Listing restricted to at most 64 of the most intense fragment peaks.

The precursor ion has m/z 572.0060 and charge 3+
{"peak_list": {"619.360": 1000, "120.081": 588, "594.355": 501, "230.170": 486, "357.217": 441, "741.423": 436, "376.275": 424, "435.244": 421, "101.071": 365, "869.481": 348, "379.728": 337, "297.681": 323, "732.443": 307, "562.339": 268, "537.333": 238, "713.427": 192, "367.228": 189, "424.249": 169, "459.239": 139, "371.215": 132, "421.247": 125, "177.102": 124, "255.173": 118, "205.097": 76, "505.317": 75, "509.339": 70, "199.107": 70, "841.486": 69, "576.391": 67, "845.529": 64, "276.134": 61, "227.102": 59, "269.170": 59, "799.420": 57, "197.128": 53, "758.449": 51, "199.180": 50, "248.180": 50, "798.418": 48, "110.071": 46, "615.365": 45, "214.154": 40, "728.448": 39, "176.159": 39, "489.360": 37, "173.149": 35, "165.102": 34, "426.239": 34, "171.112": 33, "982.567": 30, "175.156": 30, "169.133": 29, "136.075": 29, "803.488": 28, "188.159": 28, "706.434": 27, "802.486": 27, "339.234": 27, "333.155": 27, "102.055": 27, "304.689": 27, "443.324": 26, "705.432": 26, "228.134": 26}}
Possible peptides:
1) (tmt)-HGLGFQIIGGEK(tmt) 99%
Modified residues: a TMT 6/10/11-plex tag on the N-terminus and a TMT 6/10/11-plex tag on K12 | Error: -1.0 ppm | Explained intensity: 77% | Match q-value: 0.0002 | From protein: Tyrosine-protein phosphatase non-receptor type 13 (Ptpn13, Q64512) | Location: 1093-1104 | Order taken from the database: none
Fragment annotation: 619.36: y4, 120.08: immonium F, 594.36: b4, 230.17: tag ion, 741.42: b5, 376.28: y1, 435.24: b6^2+, 101.07: immonium Q, 869.48: b6, 297.68: b4^2+, 732.44: y5, 562.34: y3, 537.33: b3, 713.43: a5, 367.23: b1, 424.25: b2, 371.22: b5^2+, 177.10: GF-CO internal, 205.10: GF internal, 505.32: y2, 509.34: a3, 841.49: a6, 845.53: y6, 276.13: FQ internal, 269.17: b3^2+, 110.07: immonium H, 426.24: b6-H2O^2+, 171.11: GL internal, 982.57: b7, 339.23: a1, 333.16: GFQ internal, 102.06: immonium E, 228.13: GLG internal

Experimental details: The sample was prepared from Mus musculus. Sample conditions: material: primary lung fibroblasts; tmt channels: control, hypoosmotic, hyperosmotic, low temperature, high temperature (duplicates) mixed in one run. The proteins were cleaved with trypsin. MS2 spectra: HCD, acquired on Q Exactive.